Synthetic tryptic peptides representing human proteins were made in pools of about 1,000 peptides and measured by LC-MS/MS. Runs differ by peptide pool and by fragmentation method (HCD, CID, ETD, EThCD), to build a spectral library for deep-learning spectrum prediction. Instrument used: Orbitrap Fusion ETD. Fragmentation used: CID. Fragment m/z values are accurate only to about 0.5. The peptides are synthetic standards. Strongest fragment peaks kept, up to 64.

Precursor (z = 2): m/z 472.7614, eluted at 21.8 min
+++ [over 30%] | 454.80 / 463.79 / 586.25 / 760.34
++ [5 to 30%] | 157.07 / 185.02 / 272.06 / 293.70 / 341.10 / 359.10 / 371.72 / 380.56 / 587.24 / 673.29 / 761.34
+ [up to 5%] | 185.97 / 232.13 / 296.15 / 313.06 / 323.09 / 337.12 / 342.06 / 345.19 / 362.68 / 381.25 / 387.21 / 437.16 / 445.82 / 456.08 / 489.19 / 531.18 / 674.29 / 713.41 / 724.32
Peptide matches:
1. ALSSPGSLGR, confident
Modified residues: none | Monoisotopic mass: 943.5087 Da | Precursor error: -0.5 ppm | Explained intensity: 83% | Bond coverage: 6 of 9 | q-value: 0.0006 | Neutral mass: 943.508 Da | Residues whose order the peaks leave open: A1-L2, G6-S7, G9-R10
Annotated peaks:
157.07	a2+ or y1-H2O+
185.02	b2+
232.13	y2+
272.06	b3+
293.70	y6++
337.12	y7++
341.10	b4-H2O+
345.19	y3+
359.10	b4+
371.72	y8-H2O++
380.56	y8++
456.08	b5+
463.79	p-H2O++
489.19	y5+
586.25	y6+
587.24	y6+ 13C
673.29	y7+
674.29	y7+ 13C
760.34	y8+
761.34	y8+ 13C